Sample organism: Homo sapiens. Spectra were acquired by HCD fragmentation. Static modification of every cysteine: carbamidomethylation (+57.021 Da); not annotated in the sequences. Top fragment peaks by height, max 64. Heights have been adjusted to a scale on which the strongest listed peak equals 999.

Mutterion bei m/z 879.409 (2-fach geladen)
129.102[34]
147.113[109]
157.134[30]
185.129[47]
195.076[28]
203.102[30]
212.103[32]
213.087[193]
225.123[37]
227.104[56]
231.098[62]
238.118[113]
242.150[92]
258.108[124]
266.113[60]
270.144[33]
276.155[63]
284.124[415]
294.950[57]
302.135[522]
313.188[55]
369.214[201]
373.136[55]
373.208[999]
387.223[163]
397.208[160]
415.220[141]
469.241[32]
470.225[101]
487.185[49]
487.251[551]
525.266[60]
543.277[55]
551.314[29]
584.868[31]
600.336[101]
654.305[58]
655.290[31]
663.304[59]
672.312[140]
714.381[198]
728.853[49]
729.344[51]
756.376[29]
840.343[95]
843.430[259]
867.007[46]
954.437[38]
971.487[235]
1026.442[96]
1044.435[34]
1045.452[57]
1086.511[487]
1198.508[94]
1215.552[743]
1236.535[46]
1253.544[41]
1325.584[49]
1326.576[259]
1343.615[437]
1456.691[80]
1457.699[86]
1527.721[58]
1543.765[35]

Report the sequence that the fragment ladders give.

The precursor, m/z 879.409 with charge state 2+, has neutral mass 1756.803 Da.

y series, C-terminal residue first, counted from water plus a proton (19.018):
y1 147.113: +128.095 = K
y2 276.155: +129.042 = E
y3 373.208: +97.053 = P
y4 487.251: +114.043 = N
y5 600.336: +113.085 = L/I
y6 714.381: +114.045 = N
y7 843.430: +129.049 = E
y8 971.487: +128.057 = Q
y9 1086.511: +115.024 = D
y10 1215.552: +129.041 = E
y11 1343.615: +128.063 = Q
y12 1456.691: +113.076 = L/I
y13 1527.721: +71.030 = A
Step from the last y ion to MH+: 230.09 = possibly E + T, or M + V (order not shown)

Starting from a proton (1.007), the b series reads from the N-terminus:
b2 231.098: +230.091 = possibly E + T, or M + V (order not shown)
b3 302.135: +71.037 = A
b4 415.220: +113.085 = L/I
b5 543.277: +128.057 = Q

Result: [230.091]ALQEDQENLNPEK, incomplete where a mass is shown. L = Leu or Ile.

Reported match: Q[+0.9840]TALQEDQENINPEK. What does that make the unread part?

Gap 230.091 -> Q[+0.9840]T (230.090)
Its calculated mass is 1756.812 Da, and the precursor gives 1756.803.

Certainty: 99%
Peak identities:
373.208	y3
1215.552	y10
487.251	y4
302.135	b3
1086.511	y9
1343.615	y11
284.124	b3-H2O
1326.576	y11-NH3
843.430	y7
971.487	y8
714.381	y6
213.087	b2-H2O
387.223	a4
397.208	b4-H2O
415.220	b4
258.108	int QE
147.113	y1
600.336	y5
470.225	y4-NH3
1026.442	b9-H2O
242.150	int LQ
1457.699	y12 iso1
1456.691	y12
276.155	y2
231.098	b2
525.266	b5-H2O
663.304	y11-H2O 2+
1527.721	y13
654.305	b6-H2O
227.104	int PE
543.277	b5
373.136	int QED
313.188	int ALQ
728.853	y12 2+
1325.584	y11-H2O
185.129	int AL
129.102	y1-H2O
469.241	y4-H2O
212.103	int NP
655.290	b6-NH3
203.102	a2
157.134	int AL-CO